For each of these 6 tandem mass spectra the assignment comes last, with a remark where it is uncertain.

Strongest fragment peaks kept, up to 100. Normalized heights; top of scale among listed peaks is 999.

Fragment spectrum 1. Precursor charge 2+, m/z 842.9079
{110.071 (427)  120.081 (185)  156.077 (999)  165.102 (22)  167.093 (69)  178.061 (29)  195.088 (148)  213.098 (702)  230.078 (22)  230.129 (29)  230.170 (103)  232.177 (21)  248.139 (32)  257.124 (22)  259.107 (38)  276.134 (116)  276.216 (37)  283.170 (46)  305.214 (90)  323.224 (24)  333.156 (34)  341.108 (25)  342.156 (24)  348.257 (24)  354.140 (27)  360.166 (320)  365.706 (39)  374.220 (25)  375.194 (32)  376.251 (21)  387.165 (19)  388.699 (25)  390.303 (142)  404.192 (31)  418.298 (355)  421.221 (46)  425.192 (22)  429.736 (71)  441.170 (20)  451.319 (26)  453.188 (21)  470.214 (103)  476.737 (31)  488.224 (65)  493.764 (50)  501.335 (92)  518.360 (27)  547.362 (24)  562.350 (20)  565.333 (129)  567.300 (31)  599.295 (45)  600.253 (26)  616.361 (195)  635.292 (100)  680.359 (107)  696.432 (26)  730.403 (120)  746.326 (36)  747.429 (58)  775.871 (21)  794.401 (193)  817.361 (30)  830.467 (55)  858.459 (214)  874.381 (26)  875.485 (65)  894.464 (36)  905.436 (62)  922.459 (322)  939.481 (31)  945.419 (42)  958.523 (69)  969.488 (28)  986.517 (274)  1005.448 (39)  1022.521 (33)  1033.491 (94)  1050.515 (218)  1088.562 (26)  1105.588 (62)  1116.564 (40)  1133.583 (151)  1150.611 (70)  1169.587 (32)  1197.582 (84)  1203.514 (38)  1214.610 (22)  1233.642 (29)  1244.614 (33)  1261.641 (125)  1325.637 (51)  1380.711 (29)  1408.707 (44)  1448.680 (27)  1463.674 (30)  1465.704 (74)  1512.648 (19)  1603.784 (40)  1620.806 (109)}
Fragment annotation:
* 156.077 = y1+ +H
* 213.098 = y2+ +G
* 360.166 = y3+ +F
* 488.224 = y4+ +Q
* 635.292 = y5+ +F
* 1005.448 = y8+ +NQQ
* 418.298 = b1+ +(tmtpro)-L
* 565.333 = b2+ +M(ox)
* 680.359 = b3+ +D
* 794.401 = b4+ +N
* 922.459 = b5+ +Q
* 1050.515 = b6+ +Q
* 1197.582 = b7+ +F
* 1325.637 = b8+ +Q
* 195.088 = y2-H2O+
* 342.156 = y3-H2O+
* 470.214 = y4-H2O+
* 746.326 = y6-NH3+
* 874.381 = y7-NH3+
* 1203.514 = y10-CH4SO+
* 501.335 = b2-CH4SO+
* 616.361 = b3-CH4SO+
* 730.403 = b4-CH4SO+
* 858.459 = b5-CH4SO+
* 905.436 = b5-NH3+
* 986.517 = b6-CH4SO+
* 1033.491 = b6-NH3+
* 1133.583 = b7-CH4SO+
* 1261.641 = b8-CH4SO+
* 1408.707 = b9-CH4SO+
* 390.303 = a1+
* 894.464 = a5+
* 1022.521 = a6+
* 1169.587 = a7+
* 230.078 = int DN
* 248.139 = int QF-CO
* 257.124 = int QQ
* 276.134 = int QF
* 333.156 = int QFG
* 404.192 = int QQF
* 110.071 = imm. H
* 120.081 = imm. F
* 305.214 = intact tag
Candidates, best first:
#1 (tmtpro)-LM(ox)DNQQFQFGH (99%)
Formula: C68[13C]7H110N18[15N]2O22S | Explained intensity: 76% | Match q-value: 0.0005

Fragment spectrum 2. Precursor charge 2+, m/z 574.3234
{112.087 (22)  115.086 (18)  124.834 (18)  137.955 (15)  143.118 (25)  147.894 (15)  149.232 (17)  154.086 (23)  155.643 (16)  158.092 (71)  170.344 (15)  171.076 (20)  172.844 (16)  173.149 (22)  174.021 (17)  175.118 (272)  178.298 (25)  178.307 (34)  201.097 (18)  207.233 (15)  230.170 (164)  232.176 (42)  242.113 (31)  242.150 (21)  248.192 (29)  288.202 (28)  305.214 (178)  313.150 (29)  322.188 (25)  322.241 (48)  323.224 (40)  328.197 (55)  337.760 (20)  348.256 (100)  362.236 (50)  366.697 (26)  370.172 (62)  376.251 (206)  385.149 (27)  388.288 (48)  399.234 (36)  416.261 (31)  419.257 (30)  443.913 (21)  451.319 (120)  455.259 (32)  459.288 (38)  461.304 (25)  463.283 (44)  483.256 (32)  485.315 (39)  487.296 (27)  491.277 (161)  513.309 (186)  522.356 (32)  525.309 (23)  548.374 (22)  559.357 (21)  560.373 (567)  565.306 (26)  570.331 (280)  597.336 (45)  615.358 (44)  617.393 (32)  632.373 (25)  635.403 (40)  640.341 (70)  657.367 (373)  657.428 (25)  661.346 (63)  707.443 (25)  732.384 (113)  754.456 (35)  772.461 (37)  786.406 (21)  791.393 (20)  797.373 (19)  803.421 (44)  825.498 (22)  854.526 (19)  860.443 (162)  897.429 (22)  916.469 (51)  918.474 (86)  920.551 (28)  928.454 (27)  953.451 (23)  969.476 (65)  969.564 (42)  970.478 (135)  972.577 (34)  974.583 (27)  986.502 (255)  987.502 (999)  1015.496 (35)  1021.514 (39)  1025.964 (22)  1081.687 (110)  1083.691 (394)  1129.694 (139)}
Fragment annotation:
* 175.118 = y1+ +R
* 288.202 = y2+ +I
* 416.261 = y4+ +AG
* 487.296 = y5+ +A
* 657.367 = y7+ +P(ox)G
* 786.406 = y8+ +E
* 362.236 = b1+ +(tmtpro)-G
* 491.277 = b2+ +E
* 661.346 = b4+ +P(ox)G
* 732.384 = b5+ +A
* 803.421 = b6+ +A
* 860.443 = b7+ +G
* 158.092 = y1-NH3+
* 328.197 = y3-NH3+
* 399.234 = y4-NH3+
* 640.341 = y7-NH3+
* 463.283 = a2+
* 242.113 = int P(ox)GA
* 242.150 = int AGI
* 313.150 = int P(ox)GAA
* 370.172 = int P(ox)GAAG
* 483.256 = int P(ox)GAAGI
* 112.087 = imm. R-NH3
* 305.214 = intact tag
Candidates, best first:
#1 (tmtpro)-GEP(ox)GAAGIR (75%)
#2 none of these (25%)

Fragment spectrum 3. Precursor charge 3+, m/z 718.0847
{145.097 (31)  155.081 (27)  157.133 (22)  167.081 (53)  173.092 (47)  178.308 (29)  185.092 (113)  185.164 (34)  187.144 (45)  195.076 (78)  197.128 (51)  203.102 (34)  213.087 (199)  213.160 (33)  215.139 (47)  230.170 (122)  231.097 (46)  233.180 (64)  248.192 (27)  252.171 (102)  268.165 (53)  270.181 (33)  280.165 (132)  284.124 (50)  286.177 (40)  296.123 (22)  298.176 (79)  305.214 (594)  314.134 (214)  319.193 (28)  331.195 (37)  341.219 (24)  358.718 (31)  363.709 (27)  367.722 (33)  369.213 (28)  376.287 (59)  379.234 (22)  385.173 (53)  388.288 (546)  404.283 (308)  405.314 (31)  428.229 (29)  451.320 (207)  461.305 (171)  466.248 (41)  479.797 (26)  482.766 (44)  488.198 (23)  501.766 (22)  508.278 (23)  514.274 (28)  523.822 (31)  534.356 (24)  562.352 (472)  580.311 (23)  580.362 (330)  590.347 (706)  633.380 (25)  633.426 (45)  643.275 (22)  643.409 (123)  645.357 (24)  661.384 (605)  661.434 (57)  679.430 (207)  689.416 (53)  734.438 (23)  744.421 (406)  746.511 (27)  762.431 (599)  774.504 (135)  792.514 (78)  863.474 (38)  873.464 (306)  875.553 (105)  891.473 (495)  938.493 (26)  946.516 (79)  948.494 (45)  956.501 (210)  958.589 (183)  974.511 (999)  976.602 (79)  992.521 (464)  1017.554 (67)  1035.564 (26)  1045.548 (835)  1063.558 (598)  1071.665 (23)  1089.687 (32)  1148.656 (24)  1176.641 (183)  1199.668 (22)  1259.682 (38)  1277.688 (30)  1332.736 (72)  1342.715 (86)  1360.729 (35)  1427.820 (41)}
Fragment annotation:
* 451.320 = y1+ +K(tmtpro)
* 580.362 = y2+ +E
* 679.430 = y3+ +V
* 792.514 = y4+ +L
* 875.553 = y5+ +T(-h2o)
* 976.602 = y6+ +T
* 1089.687 = y7+ +L
* 404.283 = b1+ +(tmtpro)-V
* 461.305 = b2+ +G
* 590.347 = b3+ +E
* 661.384 = b4+ +A
* 762.431 = b5+ +T
* 891.473 = b6+ +E
* 992.521 = b7+ +T
* 1063.558 = b8+ +A
* 1176.641 = b9+ +L
* 1277.688 = b10+ +T
* 1360.729 = b11+ +T(-h2o)
* 774.504 = y4-H2O+
* 958.589 = y6-H2O+
* 479.797 = y6-H2O++
* 1071.665 = y7-H2O+
* 744.421 = b5-H2O+
* 873.464 = b6-H2O+
* 974.511 = b7-H2O+
* 1045.548 = b8-H2O+
* 1259.682 = b10-H2O+
* 1342.715 = b11-H2O+
* 376.287 = a1+
* 562.352 = a3+
* 734.438 = a5+
* 863.474 = a6+
* 1035.564 = a8+
* 1332.736 = a11+
* 145.097 = int AT-CO
* 155.081 = int AT-H2O
* 167.081 = int TT(-h2o)-H2O
* 173.092 = int AT
* 185.092 = int TT(-h2o)
* 185.164 = int LV-CO
* 187.144 = int LT-CO
* 197.128 = int T(-h2o)L
* 203.102 = int TE-CO
* 213.087 = int TE-H2O
* 213.160 = int LV
* 215.139 = int LT
* 231.097 = int TE
* 268.165 = int TAL-H2O
* 280.165 = int LTT(-h2o)-H2O
* 286.177 = int TAL
* 298.176 = int LTT(-h2o)
* 369.213 = int ALTT(-h2o)
* 305.214 = intact tag
Candidates, best first:
#1 (tmtpro)-VGEATETALTT(-h2o)LVEK(tmtpro) (85%)
#2 none of these (15%)
Formula: C83[13C]14H164N18[15N]4O31 | Explained intensity: 79% | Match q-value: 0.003

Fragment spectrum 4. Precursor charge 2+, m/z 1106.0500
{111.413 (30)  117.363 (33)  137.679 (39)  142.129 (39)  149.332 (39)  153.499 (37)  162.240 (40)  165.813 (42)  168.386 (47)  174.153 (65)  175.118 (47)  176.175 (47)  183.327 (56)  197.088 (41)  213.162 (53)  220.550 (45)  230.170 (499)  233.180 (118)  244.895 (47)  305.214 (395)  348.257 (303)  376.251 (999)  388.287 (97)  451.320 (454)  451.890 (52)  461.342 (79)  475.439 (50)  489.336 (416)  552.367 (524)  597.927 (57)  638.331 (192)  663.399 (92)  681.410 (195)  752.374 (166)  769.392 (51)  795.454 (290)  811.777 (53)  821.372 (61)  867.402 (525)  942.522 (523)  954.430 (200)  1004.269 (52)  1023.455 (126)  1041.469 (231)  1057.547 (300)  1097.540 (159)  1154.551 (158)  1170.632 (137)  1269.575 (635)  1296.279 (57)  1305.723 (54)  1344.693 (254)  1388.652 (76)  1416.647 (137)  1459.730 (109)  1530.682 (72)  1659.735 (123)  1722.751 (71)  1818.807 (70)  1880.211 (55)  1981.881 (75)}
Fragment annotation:
* 451.320 = y1+ +K[+304.2071]
* 552.367 = y2+ +T
* 681.410 = y3+ +E
* 795.454 = y4+ +N
* 942.522 = y5+ +F
* 1057.547 = y6+ +D
* 1170.632 = y7+ +L
* 1344.693 = y9+ +SS
* 1459.730 = y10+ +D
* 1722.751 = y12+ +C[+45.9877]N
* 376.251 = b1+ +[+304.2071]-A
* 489.336 = b2+ +L
* 638.331 = b3+ +C[+45.9877]
* 752.374 = b4+ +N
* 867.402 = b5+ +D
* 954.430 = b6+ +S
* 1041.469 = b7+ +S
* 1154.551 = b8+ +L
* 1269.575 = b9+ +D
* 1416.647 = b10+ +F
* 1530.682 = b11+ +N
* 1659.735 = b12+ +E
* 663.399 = y3-H2O+
* 1818.807 = y13-NH3+
* 1023.455 = b7-H2O+
* 348.257 = a1+
* 461.342 = a2+
* 1388.652 = a10+
* 1097.540 = p-NH3++
* 305.214 = intact tag
Candidates, best first:
#1 [+304.2071]-ALC[+45.9877]NDSSLDFNETK[+304.2071] (90%)

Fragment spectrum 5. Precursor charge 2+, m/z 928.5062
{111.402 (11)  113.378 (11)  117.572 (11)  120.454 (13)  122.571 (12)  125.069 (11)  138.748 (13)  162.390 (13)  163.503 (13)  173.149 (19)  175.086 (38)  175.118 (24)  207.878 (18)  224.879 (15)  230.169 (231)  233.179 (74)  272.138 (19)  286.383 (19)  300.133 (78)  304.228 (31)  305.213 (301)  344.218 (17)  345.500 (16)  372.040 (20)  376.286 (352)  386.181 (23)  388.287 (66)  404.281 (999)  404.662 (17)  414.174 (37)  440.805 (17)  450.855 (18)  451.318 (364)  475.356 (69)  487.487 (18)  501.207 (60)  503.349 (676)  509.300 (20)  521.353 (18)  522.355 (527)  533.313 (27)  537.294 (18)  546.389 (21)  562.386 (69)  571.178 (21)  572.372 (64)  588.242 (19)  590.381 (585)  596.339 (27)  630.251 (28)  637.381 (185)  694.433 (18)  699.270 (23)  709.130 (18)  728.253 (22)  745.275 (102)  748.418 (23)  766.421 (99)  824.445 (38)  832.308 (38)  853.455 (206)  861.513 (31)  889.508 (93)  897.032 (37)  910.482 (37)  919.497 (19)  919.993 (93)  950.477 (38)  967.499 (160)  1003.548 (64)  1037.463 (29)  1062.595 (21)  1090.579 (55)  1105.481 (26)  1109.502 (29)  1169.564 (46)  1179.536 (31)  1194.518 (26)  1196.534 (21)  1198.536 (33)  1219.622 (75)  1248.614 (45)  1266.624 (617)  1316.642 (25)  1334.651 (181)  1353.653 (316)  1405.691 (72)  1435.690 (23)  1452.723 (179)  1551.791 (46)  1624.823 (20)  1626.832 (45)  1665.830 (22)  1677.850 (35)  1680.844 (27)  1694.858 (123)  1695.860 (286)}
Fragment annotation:
* 451.318 = y1+ +K(tmtpro)
* 522.355 = y2+ +A
* 637.381 = y3+ +D
* 766.421 = y4+ +E
* 853.455 = y5+ +S
* 967.499 = y6+ +N
* 1169.564 = y7+ +W(ox)
* 1266.624 = y8+ +P
* 1353.653 = y9+ +S
* 1452.723 = y10+ +V
* 404.281 = b1+ +(tmtpro)-V
* 503.349 = b2+ +V
* 590.381 = b3+ +S
* 889.508 = b5+ +PW(ox)
* 1003.548 = b6+ +N
* 1090.579 = b7+ +S
* 1219.622 = b8+ +E
* 1334.651 = b9+ +D
* 1405.691 = b10+ +A
* 748.418 = y4-H2O+
* 950.477 = y6-NH3+
* 1248.614 = y8-H2O+
* 1435.690 = y10-NH3+
* 572.372 = b3-H2O+
* 1316.642 = b9-H2O+
* 376.286 = a1+
* 475.356 = a2+
* 562.386 = a3+
* 861.513 = a5+
* 919.497 = p-H2O++
* 919.993 = p-NH3++
* 272.138 = int PW(ox)-CO
* 300.133 = int PW(ox)
* 414.174 = int PW(ox)N
* 501.207 = int SPW(ox)N
* 630.251 = int PW(ox)NSE
* 745.275 = int PW(ox)NSED
* 305.213 = intact tag
Candidates, best first:
#1 (tmtpro)-VVSPW(ox)NSEDAK(tmtpro) (75%)
#2 none of these (25%)

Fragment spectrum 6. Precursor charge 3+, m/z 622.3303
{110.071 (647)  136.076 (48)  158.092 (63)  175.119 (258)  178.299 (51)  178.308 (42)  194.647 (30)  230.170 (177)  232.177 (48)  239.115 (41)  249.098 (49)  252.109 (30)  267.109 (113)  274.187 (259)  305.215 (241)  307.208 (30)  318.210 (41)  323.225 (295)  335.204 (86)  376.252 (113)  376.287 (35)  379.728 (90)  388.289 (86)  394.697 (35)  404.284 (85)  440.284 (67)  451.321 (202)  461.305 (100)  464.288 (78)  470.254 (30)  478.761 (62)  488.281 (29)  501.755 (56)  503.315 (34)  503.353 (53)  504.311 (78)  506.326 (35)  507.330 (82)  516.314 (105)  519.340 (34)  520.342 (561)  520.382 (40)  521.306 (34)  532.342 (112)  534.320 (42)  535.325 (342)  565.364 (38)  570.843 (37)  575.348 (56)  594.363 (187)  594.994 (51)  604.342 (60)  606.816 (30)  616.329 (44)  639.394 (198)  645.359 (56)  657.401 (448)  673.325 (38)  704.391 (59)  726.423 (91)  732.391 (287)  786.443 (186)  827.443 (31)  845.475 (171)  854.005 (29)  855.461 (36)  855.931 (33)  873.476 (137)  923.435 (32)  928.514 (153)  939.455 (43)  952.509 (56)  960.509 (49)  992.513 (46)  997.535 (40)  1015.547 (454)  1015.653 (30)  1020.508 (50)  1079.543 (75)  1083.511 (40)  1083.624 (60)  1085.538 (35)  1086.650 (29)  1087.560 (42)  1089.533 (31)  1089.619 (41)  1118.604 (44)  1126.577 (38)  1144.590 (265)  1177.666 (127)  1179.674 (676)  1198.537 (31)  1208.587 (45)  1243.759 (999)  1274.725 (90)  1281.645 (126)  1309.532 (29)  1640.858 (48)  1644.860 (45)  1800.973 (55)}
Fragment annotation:
* 175.119 = y1+ +R
* 274.187 = y2+ +V
* 516.314 = y4+ +LE
* 645.359 = y5+ +E
* 732.391 = y6+ +S
* 845.475 = y7+ +I
* 992.513 = y8+ +M(ox)
* 1079.543 = y9+ +S
* 1208.587 = y10+ +E
* 673.325 = y11++ +H
* 520.342 = b2+ +SK(tmtpro)
* 657.401 = b3+ +H
* 786.443 = b4+ +E
* 873.476 = b5+ +S
* 1020.508 = b6+ +M(ox)
* 158.092 = y1-NH3+
* 928.514 = y8-CH4SO+
* 1015.547 = y9-CH4SO+
* 1144.590 = y10-CH4SO+
* 1281.645 = y11-CH4SO+
* 503.315 = b2-NH3+
* 639.394 = b3-H2O+
* 855.461 = b5-H2O+
* 501.755 = b6-H2O++
* 616.329 = p-H2O+++
* 110.071 = imm. H
* 305.215 = intact tag
Candidates, best first:
#1 SK(tmtpro)HESM(ox)ISELEVR (99%)
Formula: C72[13C]7H134N20[15N]2O27S | Explained intensity: 44% | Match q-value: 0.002

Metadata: Species sampled: Mus musculus. The sample was digested using trypsin. The instrument in this experiment was Orbitrap Fusion Lumos.